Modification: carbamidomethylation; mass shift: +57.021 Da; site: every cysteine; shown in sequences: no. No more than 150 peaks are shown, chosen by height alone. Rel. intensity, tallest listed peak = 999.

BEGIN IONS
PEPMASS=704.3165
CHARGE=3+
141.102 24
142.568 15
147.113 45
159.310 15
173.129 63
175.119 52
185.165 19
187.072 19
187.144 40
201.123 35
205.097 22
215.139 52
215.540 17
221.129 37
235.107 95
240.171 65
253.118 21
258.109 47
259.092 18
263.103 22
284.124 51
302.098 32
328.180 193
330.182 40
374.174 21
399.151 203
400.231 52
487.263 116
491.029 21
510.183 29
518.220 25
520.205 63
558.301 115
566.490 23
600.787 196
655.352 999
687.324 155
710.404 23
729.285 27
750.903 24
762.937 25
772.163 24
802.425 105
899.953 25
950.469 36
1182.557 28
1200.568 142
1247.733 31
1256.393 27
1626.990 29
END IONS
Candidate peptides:
#1 DFQEYVEPGEDFPASPQR: secure, 99%
Modified residues: none
Share of listed intensity explained: 70%
Protein match: Cytoplasmic dynein 1 light intermediate chain 1 (Dync1li1, Q8R1Q8)
Protein positions: 193-210
Organism: Mus musculus
Peak assignments:
m/z 175.119: y1
m/z 400.231: y3
m/z 487.263: y4
m/z 558.301: y5
m/z 655.352: y6
m/z 328.180: y6^2
m/z 802.425: y7
m/z 1200.568: y11
m/z 600.787: y11^2
m/z 263.103: b2
m/z 520.205: b4
m/z 1182.557: y11-H2O
m/z 235.107: a2
m/z 187.072: GE internal
m/z 258.109: QE internal
m/z 284.124: EPG internal
m/z 302.098: GED internal
m/z 399.151: PGED internal

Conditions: Origin (species): Mus musculus. Conditions of this sample: material: RNA pull-down eluate from differentiated neuronal cell lysate; extract: desthiobiotinylated RNA affinity purification. Proteins were digested with trypsin. Source instrument: Q Exactive HF. Peaks come from MaxQuant's processed lists, in which most multiply charged fragments are given as 1+.